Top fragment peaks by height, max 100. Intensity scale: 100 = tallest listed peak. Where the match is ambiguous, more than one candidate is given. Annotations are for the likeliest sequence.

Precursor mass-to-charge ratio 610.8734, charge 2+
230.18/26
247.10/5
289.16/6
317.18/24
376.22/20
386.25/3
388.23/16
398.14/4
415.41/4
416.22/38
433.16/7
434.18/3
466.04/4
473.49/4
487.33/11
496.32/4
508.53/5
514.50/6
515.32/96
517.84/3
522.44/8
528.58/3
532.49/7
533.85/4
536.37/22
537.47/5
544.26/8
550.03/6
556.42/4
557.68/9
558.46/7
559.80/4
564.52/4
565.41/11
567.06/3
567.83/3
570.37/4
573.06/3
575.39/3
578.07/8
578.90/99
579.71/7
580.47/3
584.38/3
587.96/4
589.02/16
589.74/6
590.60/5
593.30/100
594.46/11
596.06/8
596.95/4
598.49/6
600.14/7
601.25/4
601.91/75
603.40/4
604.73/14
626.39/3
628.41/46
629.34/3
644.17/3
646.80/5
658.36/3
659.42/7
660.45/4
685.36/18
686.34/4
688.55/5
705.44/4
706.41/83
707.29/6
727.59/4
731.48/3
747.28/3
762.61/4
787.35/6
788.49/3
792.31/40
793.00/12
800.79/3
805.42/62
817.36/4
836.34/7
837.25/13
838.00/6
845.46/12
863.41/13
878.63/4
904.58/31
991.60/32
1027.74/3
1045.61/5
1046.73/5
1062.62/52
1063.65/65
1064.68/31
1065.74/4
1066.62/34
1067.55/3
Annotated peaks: 593.30 y(3); 515.32 b(3); 706.41 y(4); 601.91 precursor-H2O 2+; 805.42 y(5); 628.41 b(4); 416.22 b(2); 904.58 y(6); 317.18 b(1); 536.37 y(2); 376.22 y(1); 685.36 b(5); 388.23 a(2); 845.46 b(6); 594.46 y(3) 13C; 487.33 a(3); 707.29 y(4) 13C; 289.16 a(1); 537.47 y(2) 13C; 686.34 b(5) 13C; 629.34 b(4) 13C
Matches:
- (tmt)-SVVIGC(cam)K(tmt), 0.99
Modifications: a TMT 6/10/11-plex tag on the N-terminus, carbamidomethylation on C6 and a TMT 6/10/11-plex tag on K7 | Chemical formula: C48[13C]8H99N11[15N]2O14S | Calculated monoisotopic mass: 1219.7364 Da | Precursor error: -3.4 ppm

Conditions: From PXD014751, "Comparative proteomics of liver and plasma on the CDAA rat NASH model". The sample derives from Rattus norvegicus. The sample: strain: Han Wistar (RjHan:WI); time: 12 weeks on diet; diet: CDAA and CSAA animals mixed in one TMT plex. Cleavage enzyme: trypsin. Acquired on Orbitrap Fusion Lumos with CID. Fragment m/z values are accurate only to about 0.5.